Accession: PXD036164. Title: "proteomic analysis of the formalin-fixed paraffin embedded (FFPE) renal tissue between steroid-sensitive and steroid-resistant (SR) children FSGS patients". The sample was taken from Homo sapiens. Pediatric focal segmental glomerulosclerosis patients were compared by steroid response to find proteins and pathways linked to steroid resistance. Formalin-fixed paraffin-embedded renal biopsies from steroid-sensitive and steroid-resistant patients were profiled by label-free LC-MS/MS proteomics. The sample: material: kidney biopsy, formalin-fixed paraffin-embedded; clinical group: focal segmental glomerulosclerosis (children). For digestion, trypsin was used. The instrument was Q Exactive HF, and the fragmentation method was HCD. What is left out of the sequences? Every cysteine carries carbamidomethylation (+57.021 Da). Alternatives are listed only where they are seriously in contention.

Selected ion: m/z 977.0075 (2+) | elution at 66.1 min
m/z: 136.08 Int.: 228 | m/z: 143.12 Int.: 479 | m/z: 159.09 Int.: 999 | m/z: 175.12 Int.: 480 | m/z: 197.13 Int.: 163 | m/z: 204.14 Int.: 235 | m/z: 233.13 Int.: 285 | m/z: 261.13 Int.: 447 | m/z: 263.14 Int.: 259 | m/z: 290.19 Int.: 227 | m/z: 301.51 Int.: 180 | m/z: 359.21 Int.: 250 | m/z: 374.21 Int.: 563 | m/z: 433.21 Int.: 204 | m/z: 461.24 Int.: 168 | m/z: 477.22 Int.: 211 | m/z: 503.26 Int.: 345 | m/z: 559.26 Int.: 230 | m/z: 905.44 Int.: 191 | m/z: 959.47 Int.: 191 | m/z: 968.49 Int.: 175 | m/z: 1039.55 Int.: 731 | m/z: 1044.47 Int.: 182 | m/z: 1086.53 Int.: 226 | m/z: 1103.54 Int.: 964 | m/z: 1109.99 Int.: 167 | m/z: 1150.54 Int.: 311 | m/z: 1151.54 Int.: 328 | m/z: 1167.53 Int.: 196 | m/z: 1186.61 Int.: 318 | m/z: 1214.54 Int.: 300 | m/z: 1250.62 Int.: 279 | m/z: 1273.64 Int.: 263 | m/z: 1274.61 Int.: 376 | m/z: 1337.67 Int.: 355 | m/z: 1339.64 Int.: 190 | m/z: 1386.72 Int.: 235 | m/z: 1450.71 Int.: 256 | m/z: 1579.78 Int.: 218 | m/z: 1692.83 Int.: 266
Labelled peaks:
175.12	y1 +R
461.24	y4 +ATN
1103.54	y10
1250.62	y11 +F
1337.67	y12 +S
1450.71	y13 +L
1579.78	y14 +E
261.13	b2 +M[Oxidation]L
374.21	b3 +L
503.26	b4 +E
1039.55	y10-64
1086.53	y10-17
197.13	b2-64
233.13	a2
968.49	parent-17(2+)
Proposed peptide: M[Oxidation]LLELSFPEVM[Oxidation]GLATNR
ID confidence: high
Alternative assignments: -
Calculated monoisotopic mass: 1951.9747 Da; Precursor mass error: +13.2 ppm; Bond coverage: 8 of 16; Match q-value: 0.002; From protein: Unconventional myosin-VIIb (MYO7B, Q6PIF6); Location: 1445-1461; Protein's organism: Homo sapiens; Neutral mass: 1952.000 Da; Residues the ladder does not order: M1-L2, P8-L13, A14-N16